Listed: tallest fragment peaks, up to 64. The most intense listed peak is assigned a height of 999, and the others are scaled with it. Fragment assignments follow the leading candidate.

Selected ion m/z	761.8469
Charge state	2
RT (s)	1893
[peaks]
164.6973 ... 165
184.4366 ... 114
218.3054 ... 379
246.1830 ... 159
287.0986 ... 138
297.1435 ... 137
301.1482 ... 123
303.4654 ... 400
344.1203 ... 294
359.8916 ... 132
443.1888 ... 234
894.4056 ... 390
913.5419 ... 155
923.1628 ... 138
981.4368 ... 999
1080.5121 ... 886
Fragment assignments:
246.1830 → y(2) +VK
894.4056 → y(8)
981.4368 → y(9) +S
1080.5121 → y(10) +V
344.1203 → b(5)
443.1888 → b(6) +V
287.0986 → GGGD internal
Likeliest peptide: GGGGDVVSSTEDSEVK (probable)
Mods: none | Calculated monoisotopic mass: 1521.6795 Da | Mass error: -0.1 ppm | Neutral mass: 1521.679 Da | Order taken from the database: G1-D5, S9-E14, V15-K16

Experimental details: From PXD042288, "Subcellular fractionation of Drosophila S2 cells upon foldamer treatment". Sample source (organism): Drosophila melanogaster. Sample details: material: cultured cells; medium: Schneider's Drosophila medium; time: 48 h. Digestion was done with trypsin. The peptide ions were fragmented by HCD; the mass spectrometer was Q Exactive HF.